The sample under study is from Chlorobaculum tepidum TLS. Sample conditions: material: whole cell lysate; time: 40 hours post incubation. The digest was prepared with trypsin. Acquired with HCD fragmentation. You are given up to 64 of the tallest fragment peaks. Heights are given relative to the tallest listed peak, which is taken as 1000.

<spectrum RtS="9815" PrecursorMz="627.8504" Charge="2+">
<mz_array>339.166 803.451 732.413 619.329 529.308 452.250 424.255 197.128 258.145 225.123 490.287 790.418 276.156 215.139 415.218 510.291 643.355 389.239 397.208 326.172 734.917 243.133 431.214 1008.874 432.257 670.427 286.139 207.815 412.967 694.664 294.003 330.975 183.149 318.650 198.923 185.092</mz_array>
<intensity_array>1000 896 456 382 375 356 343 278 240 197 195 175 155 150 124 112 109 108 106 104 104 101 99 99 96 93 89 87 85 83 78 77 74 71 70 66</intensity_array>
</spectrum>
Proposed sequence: [-17.0265]-QLNLAIETLEK
Match confidence: very high
Also possible: none in contention
Modifications: cyclisation to pyroglutamate on the N-terminus
Chemical formula: C56H95N13O19
Precursor error: -0.4 ppm
Matched intensity: 69%
Backbone bonds with an ion: 8 of 10
Protein: Protein RecA (recA, O52393)
Protein positions: 21-31
Organism: Chlorobaculum tepidum
Measured neutral mass: 1253.686 Da
Peak annotations: 197.128 = a2, 215.139 = int(TL), 225.123 = b2, 243.133 = int(IE), 258.145 = y2-18, 276.156 = y2, 339.166 = b3, 389.239 = y3, 415.218 = int(AIET), 424.255 = a4, 452.250 = b4, 490.287 = y4, 619.329 = y5, 732.413 = y6, 803.451 = y7